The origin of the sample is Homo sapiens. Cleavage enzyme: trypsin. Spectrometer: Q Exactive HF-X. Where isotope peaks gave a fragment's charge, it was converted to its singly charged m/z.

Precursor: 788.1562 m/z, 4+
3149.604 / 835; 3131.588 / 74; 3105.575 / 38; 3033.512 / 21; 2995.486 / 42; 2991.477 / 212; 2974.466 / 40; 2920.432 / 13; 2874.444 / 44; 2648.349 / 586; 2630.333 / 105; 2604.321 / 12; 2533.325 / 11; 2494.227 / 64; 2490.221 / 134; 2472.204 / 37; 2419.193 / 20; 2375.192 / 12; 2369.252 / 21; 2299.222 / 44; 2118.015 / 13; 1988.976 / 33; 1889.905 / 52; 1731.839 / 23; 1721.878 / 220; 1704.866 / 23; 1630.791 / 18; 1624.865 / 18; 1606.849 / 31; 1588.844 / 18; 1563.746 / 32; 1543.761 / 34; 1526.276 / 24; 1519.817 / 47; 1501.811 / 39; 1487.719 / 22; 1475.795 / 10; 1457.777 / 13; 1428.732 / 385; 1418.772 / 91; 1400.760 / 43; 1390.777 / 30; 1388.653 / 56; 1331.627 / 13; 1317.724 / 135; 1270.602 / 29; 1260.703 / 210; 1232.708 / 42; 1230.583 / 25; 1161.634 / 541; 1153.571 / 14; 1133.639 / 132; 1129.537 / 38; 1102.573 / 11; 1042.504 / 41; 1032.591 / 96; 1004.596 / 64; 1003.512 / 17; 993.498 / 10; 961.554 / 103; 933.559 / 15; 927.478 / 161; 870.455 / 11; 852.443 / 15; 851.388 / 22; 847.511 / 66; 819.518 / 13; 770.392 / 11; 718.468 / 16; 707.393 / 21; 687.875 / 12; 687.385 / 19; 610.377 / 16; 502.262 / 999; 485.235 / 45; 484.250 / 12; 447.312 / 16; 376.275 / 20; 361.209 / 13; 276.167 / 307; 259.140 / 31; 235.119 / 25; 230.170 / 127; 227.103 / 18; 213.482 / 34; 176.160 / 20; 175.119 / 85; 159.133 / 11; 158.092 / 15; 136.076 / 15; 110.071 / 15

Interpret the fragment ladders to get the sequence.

The uncharged mass of the precursor at m/z 788.1562 (4+) is 3148.596 Da.

y ladder, starting at 19.018 for water plus a proton, read from the C-terminus:
y1 175.119: +156.101 = R
y2 276.167: +101.048 = T
y4 502.262: +226.095 = tentatively E + P, order unknown
y ion 851.388: +349.126 = tentatively W + Y, order unknown
y ion 1428.732: +577.344 = an unassigned stretch
y ion 1543.761: +115.029 = a mass that would fit D
y ion 1630.791: +87.030 = S
y ion 1731.839: +101.048 = T
y ion 1889.905: +158.066 = tentatively A + S, or G + T, order unknown
y ion 1988.976: +99.071 = V
y ion 2118.015: +129.039 = E
The whole peptide (MH+) lies 1031.59 above the last y ion, matching an unassigned stretch

The b ladder begins at 1.007 (a proton) and is read from the N-terminus:
b1 361.209: +360.202 = M with the terminal +229.16
b2 718.468: +357.259 = K(+229.16)
b3 847.511: +129.043 = E
b4 961.554: +114.043 = N
b5 1032.591: +71.037 = A
b6 1161.634: +129.043 = E
b7 1260.703: +99.069 = V
b8 1317.724: +57.021 = G
b9 1418.772: +101.048 = T
b10 1519.817: +101.045 = T
b11 1606.849: +87.032 = S
b12 1721.878: +115.029 = a mass that would fit D
b ion 2299.222: +577.344 = an unassigned stretch
b ion 2533.325: +234.103 = tentatively A + Y, or F + S, or H + P, order unknown
b ion 2648.349: +115.024 = D
b ion 2874.444: +226.095 = tentatively E + P, order unknown
Last b ion to MH+ minus water: 257.15 = tentatively R + T, order unknown

The steps fix [+229.1629]-MK[+229.1629]ENAEVGTTS[115.029 Da][577.344 Da][234.103 Da]D[226.095 Da]TR, where a mass stands for residues that they leave open.

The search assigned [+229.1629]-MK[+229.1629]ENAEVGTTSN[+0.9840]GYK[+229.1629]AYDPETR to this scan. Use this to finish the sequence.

N[+0.9840] weighs 115.027, for the gap of 115.029.
GYK[+229.1629] weighs 577.343, for the gap of 577.344.
AY weighs 234.100, for the gap of 234.103.
PE weighs 226.095, for the gap of 226.095.
Calculated mass 3148.596 Da; observed 3148.596 Da.

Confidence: secure
Peak labels:
  136.08 Imm-Y
  158.09 y1-NH3+
  175.12 y1+
  227.10 internal PE
  230.17 tag ion
  259.14 y2-NH3+
  276.17 y2+
  361.21 b1+
  484.25 y4-H2O+
  485.24 y4-NH3+
  502.26 y4+
  707.39 internal K[+229.1629]AYD
  718.47 b2+
  819.52 a3+
  847.51 b3+
  851.39 y7+
  852.44 b12-H2O++
  933.56 a4+
  961.55 b4+
  1004.60 a5+
  1032.59 b5+
  1133.64 a6+
  1161.63 b6+
  1232.71 a7+
  1260.70 b7+
  1317.72 b8+
  1390.78 a9+
  1400.76 b9-H2O+
  1418.77 b9+
  1428.73 y10+
  1501.81 b10-H2O+
  1519.82 b10+
  1543.76 y11+
  1588.84 b11-H2O+
  1606.85 b11+
  1630.79 y12+
  1704.87 b12-NH3+
  1721.88 b12+
  1731.84 y13+
  1889.91 y15+
  1988.98 y16+
  2118.02 y17+
  2299.22 b15+
  2533.33 b17+
  2630.33 b18-H2O+
  2648.35 b18+
  2874.44 b20+
  3149.60 p+